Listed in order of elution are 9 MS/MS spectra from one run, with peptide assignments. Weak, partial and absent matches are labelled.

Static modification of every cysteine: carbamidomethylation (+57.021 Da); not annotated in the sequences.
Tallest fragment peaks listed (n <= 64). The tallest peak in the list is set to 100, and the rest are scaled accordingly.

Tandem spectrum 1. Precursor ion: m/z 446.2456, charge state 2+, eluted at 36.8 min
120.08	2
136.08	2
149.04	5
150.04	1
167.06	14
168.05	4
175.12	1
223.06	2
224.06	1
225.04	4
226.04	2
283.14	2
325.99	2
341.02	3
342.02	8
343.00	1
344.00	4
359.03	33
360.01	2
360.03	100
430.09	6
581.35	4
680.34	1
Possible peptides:
#1 FYGIVHR (0.40)
Annotated peaks:
* 175.12 = y1
* 581.35 = y5
* 283.14 = a2
* 120.08 = immonium F
* 136.08 = immonium Y

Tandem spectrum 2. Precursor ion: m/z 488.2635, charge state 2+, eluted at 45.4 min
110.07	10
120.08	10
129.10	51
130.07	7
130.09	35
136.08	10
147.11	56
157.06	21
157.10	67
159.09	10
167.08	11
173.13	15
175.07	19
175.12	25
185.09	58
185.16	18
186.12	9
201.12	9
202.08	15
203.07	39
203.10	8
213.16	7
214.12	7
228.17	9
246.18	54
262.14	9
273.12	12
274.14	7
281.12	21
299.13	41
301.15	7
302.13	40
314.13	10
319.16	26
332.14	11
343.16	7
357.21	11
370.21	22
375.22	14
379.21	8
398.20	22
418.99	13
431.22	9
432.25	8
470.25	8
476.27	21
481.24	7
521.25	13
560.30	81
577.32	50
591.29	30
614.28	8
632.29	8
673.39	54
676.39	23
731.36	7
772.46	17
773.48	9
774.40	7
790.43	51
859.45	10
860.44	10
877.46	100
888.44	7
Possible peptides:
#1 SDVIAGLGDK selected as M+1 (0.99)
Modifications: none
Annotated peaks:
* 147.11 = y1
* 262.14 = y2
* 319.16 = y3
* 432.25 = y4
* 560.30 = y6
* 673.39 = y7
* 772.46 = y8
* 203.07 = b2
* 302.13 = b3
* 129.10 = y1-18
* 130.09 = y1-17
* 301.15 = y3-18
* 175.07 = a2
* 274.14 = a3
* 343.16 = internal GLGD

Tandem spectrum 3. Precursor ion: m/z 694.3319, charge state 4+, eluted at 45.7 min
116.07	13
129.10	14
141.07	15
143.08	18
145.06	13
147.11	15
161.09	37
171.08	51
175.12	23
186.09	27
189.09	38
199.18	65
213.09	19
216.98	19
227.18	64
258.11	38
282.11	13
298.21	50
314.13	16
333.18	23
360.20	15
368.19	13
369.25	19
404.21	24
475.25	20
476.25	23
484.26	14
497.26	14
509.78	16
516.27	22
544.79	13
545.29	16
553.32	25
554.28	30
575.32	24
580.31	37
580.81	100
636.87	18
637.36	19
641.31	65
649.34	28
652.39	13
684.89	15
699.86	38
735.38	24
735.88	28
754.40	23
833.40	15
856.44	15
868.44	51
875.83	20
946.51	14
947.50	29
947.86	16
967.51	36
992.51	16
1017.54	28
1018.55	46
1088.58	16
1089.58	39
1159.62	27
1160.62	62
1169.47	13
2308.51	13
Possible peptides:
#1 TSSPDTADTADK(gg)ATGSSVVNLSGHANR selected as M+1 (0.99)
Modifications: a diglycine remnant of ubiquitin on K12
Annotated peaks:
* 175.12 = y1
* 360.20 = y3
* 497.26 = y4
* 554.28 = y5
* 641.31 = y6
* 754.40 = y7
* 868.44 = y8
* 967.51 = y9
* 484.26 = y9^2+
* 649.34 = y13^2+
* 699.86 = y14^2+
* 735.38 = y15^2+
* 856.44 = y16^2+
* 833.40 = y24^3+
* 189.09 = b2
* 475.25 = y9-18^2+
* 171.08 = b2-18
* 258.11 = b3-18
* 161.09 = a2
* 314.13 = internal PDT
* 735.88 = y15^2+ iso1

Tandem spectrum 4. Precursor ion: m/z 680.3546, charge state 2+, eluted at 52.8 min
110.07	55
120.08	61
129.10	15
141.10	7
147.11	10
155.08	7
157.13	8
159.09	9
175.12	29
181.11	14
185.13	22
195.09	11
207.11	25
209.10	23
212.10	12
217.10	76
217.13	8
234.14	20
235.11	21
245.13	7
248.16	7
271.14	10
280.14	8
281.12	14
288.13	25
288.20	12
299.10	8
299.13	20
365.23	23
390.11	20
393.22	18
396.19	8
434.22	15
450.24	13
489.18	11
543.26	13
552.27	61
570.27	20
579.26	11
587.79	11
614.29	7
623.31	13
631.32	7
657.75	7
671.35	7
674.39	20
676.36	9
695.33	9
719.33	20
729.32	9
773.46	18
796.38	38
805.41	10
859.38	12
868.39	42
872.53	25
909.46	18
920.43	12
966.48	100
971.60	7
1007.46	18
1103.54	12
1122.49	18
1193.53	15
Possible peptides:
#1 IAAHGITCFVNR selected as M+1 (0.99)
Modifications: only the fixed ones
Annotated peaks:
* 175.12 = y1
* 695.33 = y5
* 796.38 = y6
* 909.46 = y7
* 966.48 = y8
* 1103.54 = y9
* 552.27 = y9^2+
* 587.79 = y10^2+
* 623.31 = y11^2+
* 185.13 = b2
* 393.22 = b4
* 450.24 = b5
* 157.13 = a2
* 365.23 = a4
* 181.11 = internal AH-28
* 195.09 = internal HG
* 209.10 = internal AH
* 280.14 = internal AAH
* 110.07 = immonium H
* 120.08 = immonium F

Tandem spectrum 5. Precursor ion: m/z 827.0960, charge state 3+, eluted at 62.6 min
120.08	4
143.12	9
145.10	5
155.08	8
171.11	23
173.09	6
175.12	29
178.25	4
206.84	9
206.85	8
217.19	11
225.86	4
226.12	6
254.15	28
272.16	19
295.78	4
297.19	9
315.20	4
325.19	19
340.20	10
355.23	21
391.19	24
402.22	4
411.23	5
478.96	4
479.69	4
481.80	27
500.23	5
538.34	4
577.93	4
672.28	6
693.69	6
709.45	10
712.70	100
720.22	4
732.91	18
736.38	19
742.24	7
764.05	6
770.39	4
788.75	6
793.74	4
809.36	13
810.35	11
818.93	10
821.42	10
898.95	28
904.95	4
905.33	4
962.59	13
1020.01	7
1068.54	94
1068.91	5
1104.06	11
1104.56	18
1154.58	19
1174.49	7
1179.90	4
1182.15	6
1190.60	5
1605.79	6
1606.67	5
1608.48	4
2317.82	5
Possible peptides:
#1 VATAPK(gg)CGDCGTALPGVPALRPR selected as M+1 (0.99)
Modifications: a diglycine remnant of ubiquitin on K6
Annotated peaks:
* 175.12 = y1
* 709.45 = y6
* 355.23 = y6^2+
* 962.59 = y9
* 481.80 = y9^2+
* 538.34 = y10^2+
* 732.91 = y14^2+
* 818.93 = y16^2+
* 898.95 = y17^2+
* 1020.01 = y18^2+
* 1068.54 = y19^2+
* 736.38 = y20^3+
* 1154.58 = y21^2+
* 793.74 = y22^3+
* 171.11 = b2
* 272.16 = b3
* 1174.49 = b10
* 1104.06 = b21^2+
* 254.15 = b3-18
* 325.19 = b4-18
* 143.12 = a2
* 145.10 = internal AT-28
* 155.08 = internal PG
* 173.09 = internal AT
* 340.20 = internal PK(gg)
* 411.23 = internal APK(gg)
* 500.23 = internal PK(gg)C
* 672.28 = internal PK(gg)CGD
* 1104.56 = b21^2+ iso1

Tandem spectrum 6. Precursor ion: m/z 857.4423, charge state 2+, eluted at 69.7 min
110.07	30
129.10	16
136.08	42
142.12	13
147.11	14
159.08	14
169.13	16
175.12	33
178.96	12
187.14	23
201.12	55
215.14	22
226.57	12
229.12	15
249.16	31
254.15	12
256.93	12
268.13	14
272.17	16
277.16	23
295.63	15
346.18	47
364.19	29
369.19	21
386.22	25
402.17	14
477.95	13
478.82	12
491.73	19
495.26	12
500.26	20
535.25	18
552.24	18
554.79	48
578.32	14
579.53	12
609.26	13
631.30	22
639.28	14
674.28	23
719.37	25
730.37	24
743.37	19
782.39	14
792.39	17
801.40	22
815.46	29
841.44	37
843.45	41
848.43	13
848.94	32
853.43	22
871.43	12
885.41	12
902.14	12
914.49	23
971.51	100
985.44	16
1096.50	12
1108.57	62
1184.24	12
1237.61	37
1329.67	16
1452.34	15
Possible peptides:
#1 LYSLEHGALVMNPNR (0.99)
Modifications: none | Mass error: +1.9 ppm
Annotated peaks:
* 175.12 = y1
* 386.22 = y3
* 500.26 = y4
* 631.30 = y5
* 730.37 = y6
* 843.45 = y7
* 914.49 = y8
* 971.51 = y9
* 1108.57 = y10
* 554.79 = y10^2+
* 1237.61 = y11
* 719.37 = y13^2+
* 277.16 = b2
* 364.19 = b3
* 743.37 = b6
* 871.43 = b8
* 369.19 = y3-17
* 792.39 = y14-17^2+
* 346.18 = b3-18
* 782.39 = b7-18
* 853.43 = b8-18
* 249.16 = a2
* 848.43 = precursor-18^2+
* 848.94 = precursor-17^2+
* 201.12 = internal SL
* 110.07 = immonium H
* 136.08 = immonium Y

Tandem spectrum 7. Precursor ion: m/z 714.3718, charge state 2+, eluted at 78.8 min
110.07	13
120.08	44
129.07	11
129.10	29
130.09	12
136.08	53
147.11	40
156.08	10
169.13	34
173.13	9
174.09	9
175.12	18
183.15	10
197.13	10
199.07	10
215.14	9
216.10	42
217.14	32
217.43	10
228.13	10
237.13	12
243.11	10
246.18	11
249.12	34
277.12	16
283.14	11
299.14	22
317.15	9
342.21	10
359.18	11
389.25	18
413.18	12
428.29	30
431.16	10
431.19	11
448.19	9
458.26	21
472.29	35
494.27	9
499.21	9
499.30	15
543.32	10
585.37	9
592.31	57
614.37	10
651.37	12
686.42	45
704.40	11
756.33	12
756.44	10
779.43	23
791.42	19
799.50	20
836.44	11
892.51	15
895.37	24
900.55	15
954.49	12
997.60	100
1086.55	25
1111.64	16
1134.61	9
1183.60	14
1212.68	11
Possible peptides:
#1 LMPGGSEAAWPAIK (0.90)
Modifications: none | Mass error: +0.8 ppm
Annotated peaks:
* 147.11 = y1
* 428.29 = y4
* 614.37 = y5
* 756.44 = y7
* 1086.55 = y11
* 1183.60 = y12
* 592.31 = y12^2+
* 129.10 = y1-18
* 130.09 = y1-17
* 217.14 = a2

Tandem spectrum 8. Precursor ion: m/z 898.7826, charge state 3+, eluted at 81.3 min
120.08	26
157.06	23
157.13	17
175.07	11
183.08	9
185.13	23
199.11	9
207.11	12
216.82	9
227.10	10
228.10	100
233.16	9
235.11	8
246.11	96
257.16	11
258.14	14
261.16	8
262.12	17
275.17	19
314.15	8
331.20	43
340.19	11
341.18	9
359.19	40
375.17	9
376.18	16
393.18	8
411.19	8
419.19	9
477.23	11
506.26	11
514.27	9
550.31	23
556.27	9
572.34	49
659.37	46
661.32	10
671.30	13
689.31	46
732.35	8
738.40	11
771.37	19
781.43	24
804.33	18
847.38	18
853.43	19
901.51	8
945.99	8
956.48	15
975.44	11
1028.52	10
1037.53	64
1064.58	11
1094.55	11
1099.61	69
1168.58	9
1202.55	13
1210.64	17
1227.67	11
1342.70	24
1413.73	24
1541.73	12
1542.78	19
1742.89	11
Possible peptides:
#1 SSAIFNPSFSLEADQPTK(gg)SPTVQK selected as M+1 (0.55)
#2 SSAIFN(deam)PSFSLEADQPTK(gg)SPTVQK (0.45)
The extra dalton could be deamidation or an isotope peak.
Annotated peaks for the first candidate:
* 275.17 = y2
* 572.34 = y5
* 659.37 = y6
* 901.51 = y7
* 1099.61 = y9
* 550.31 = y9^2+
* 1227.67 = y10
* 1342.70 = y11
* 1413.73 = y12
* 1542.78 = y13
* 1742.89 = y15
* 1037.53 = y18^2+
* 1094.55 = y19^2+
* 175.07 = b2
* 246.11 = b3
* 359.19 = b4
* 506.26 = b5
* 257.16 = y2-18
* 258.14 = y2-17
* 1210.64 = y10-17
* 1028.52 = y18-18^2+
* 157.06 = b2-18
* 228.10 = b3-18
* 341.18 = b4-18
* 331.20 = a4
* 157.13 = internal AI-28
* 185.13 = internal AI
* 199.11 = internal PT
* 207.11 = internal SF-28
* 233.16 = internal IF-28
* 235.11 = internal SF
* 261.16 = internal IF
* 262.12 = internal FN
* 419.19 = internal PSFS
* 661.32 = internal PSFSLE
* 120.08 = immonium F

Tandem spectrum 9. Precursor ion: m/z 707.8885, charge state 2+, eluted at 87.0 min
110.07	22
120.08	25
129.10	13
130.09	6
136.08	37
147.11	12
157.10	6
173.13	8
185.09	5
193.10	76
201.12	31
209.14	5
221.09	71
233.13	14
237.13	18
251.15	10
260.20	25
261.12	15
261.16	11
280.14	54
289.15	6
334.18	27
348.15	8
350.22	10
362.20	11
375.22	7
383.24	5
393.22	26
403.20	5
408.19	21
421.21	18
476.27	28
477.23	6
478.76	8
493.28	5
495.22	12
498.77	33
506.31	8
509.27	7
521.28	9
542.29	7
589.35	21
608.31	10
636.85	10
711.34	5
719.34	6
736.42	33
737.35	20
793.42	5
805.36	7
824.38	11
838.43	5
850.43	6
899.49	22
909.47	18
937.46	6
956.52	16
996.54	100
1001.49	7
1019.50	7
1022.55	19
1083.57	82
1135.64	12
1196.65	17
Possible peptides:
#1 (carb)-VHLIATDIFTNK (0.85)
Modifications: carbamylation on the N-terminus | Mass error: +0.6 ppm
Annotated peaks:
* 147.11 = y1
* 261.16 = y2
* 362.20 = y3
* 509.27 = y4
* 838.43 = y7
* 909.47 = y8
* 1022.55 = y9
* 1135.64 = y10
* 636.85 = y11^2+
* 280.14 = b2
* 393.22 = b3
* 506.31 = b4
* 793.42 = b7
* 129.10 = y1-18
* 130.09 = y1-17
* 477.23 = internal TDIF
* 110.07 = immonium H
* 120.08 = immonium F

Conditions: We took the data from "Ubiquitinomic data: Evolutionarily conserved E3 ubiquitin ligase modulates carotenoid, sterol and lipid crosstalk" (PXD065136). The sample was taken from Phaffia rhodozyma. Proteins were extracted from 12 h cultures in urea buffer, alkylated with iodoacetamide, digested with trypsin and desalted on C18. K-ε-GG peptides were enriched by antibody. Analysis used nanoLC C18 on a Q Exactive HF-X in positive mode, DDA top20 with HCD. Sample details: strain: CBS 6938; genotype: wild type; material: cells; time: 12 h culture; extract: K-ε-GG ubiquitin remnant peptide enrichment. Protein cleavage by trypsin. Mass spectrometer: Q Exactive HF-X. Fragmentation method: HCD.